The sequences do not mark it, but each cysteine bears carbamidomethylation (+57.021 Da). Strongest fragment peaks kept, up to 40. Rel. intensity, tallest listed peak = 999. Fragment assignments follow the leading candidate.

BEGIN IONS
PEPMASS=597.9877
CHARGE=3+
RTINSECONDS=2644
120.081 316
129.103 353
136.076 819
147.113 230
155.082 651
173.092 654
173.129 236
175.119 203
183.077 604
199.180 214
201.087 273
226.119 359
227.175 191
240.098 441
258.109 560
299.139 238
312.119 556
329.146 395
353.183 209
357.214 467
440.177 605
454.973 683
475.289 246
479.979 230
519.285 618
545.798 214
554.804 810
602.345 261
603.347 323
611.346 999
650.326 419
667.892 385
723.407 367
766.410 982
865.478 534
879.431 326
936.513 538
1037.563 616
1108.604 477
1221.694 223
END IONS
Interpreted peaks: 611.346: y11++, 766.410: y6, 136.076: imm Y, 554.804: y10++, 173.092: a2, 519.285: y9++, 1037.563: y9, 440.177: b4-H2O, 183.077: b2-H2O, 258.109: internal EQ, 312.119: b3-H2O, 936.513: y8, 865.478: y7, 1108.604: y10, 357.214: internal LATA, 240.098: internal EQ-H2O, 329.146: internal AEQ, 667.892: y12++, 723.407: y13-NH3++, 129.103: y1-H2O, 603.347: y5, 201.087: b2, 602.345: y11-H2O++, 475.289: y4, 147.113: y1, 1221.694: y11, 199.180: internal IL-CO, 545.798: y10-H2O++, 227.175: internal IL
Top candidate: EAEQILATAVYQAKEK
Probability: 0.99
Precursor mass error: -0.1 ppm
Share of listed intensity explained: 78%
Protein: Mediator of RNA polymerase II transcription subunit 4 (MED4, Q9NPJ6)
Protein positions: 116-131
Neutral mass: 1790.941 Da

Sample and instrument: Material from Homo sapiens was analysed. The protease used was trypsin. Precursor fragmentation: HCD.